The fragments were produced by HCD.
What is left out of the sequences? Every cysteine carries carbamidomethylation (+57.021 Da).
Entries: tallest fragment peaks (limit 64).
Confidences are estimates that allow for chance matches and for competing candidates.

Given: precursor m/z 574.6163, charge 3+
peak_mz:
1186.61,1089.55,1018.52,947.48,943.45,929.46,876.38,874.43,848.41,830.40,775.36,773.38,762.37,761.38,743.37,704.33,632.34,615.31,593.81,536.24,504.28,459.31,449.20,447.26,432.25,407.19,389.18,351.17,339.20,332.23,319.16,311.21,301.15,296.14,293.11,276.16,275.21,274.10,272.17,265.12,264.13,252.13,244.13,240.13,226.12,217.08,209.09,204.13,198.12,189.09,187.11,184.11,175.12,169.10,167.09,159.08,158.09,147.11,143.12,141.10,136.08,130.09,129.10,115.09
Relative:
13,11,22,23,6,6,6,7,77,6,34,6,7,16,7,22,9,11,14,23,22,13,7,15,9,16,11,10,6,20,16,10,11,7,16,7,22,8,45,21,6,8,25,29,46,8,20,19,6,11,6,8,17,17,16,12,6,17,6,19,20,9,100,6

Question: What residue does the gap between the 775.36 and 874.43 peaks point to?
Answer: Between the peaks lies a gap of 99.07, matching valine (V), for which the residue mass is 99.07.

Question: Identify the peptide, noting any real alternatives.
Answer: {"DKYEPAAVSEQGDKKG": "99%"}

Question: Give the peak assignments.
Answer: {"y2": 204.13, "y3": 332.23, "y4": 447.26, "y5": 504.28, "y6": 632.34, "y7": 761.38, "y8": 848.41, "y9": 947.48, "y10": 1018.52, "y11": 1089.55, "y12": 1186.61, "y12++": 593.81, "b2": 244.13, "b3": 407.19, "b4": 536.24, "b6": 704.33, "b7": 775.36, "b8": 874.43, "y2-NH3": 187.11, "y6-NH3": 615.31, "y7-H2O": 743.37, "y8-H2O": 830.40, "b2-H2O": 226.12, "b3-H2O": 389.18, "b9-H2O": 943.45, "int PA-CO": 141.10, "int PA": 169.10, "int SE-CO": 189.09, "int SE": 217.08, "int PAA": 240.13, "int YE-CO": 265.12, "int YE": 293.11, "int GDK": 301.15, "int PAAV": 339.20, "Y immonium": 136.08}

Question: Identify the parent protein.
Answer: Sodium/potassium-transporting ATPase subunit alpha-1 (ATP1A1, P05023), residues 8 to 23.

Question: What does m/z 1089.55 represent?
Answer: The m/z 1089.55 peak is y11, meaning the last 11 residues (AAVSEQGDKKG), charge 1+.

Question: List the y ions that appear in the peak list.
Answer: y2, y3, y4, y5, y6, y7, y8, y9, y10, y11 and y12.

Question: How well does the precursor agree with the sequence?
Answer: The calculated value is m/z 574.6162, and the resulting error is +0.2 ppm.